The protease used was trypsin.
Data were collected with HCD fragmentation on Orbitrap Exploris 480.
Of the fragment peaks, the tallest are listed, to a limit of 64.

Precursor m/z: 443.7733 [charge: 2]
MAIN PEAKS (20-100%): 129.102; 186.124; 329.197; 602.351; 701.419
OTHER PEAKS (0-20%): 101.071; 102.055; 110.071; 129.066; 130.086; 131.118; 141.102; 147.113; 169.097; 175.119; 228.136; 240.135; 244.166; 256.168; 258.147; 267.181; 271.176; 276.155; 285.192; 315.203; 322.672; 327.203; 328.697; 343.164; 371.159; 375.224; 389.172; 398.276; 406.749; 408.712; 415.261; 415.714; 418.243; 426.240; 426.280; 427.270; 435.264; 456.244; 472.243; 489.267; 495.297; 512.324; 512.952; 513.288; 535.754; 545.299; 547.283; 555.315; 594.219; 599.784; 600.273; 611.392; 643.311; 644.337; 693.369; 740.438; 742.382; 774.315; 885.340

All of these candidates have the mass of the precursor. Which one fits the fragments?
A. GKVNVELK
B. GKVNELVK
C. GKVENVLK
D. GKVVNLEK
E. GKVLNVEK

Option E: GKVLNVEK. The b and y ion matches total 7 for A, 7 for B, 7 for C, 9 for D and 12 for E.

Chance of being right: 0.99
Peaks accounted for: 102.055: imm E, 129.102: y1-H2O+, 130.086: y1-NH3+, 147.113: y1+, 169.097: b2-NH3+, 186.124: b2+, 228.136: internal LN, 258.147: y2-H2O+, 267.181: b3-H2O+, 276.155: y2+, 285.192: b3+, 327.203: internal VLN, 343.164: internal NVE, 375.224: y3+, 398.276: b4+, 406.749: y7-NH3++, 415.261: y7++, 456.244: internal LNVE, 472.243: y4-NH3+, 489.267: y4+, 495.297: b5-NH3+, 512.324: b5+, 602.351: y5+, 611.392: b6+, 701.419: y6+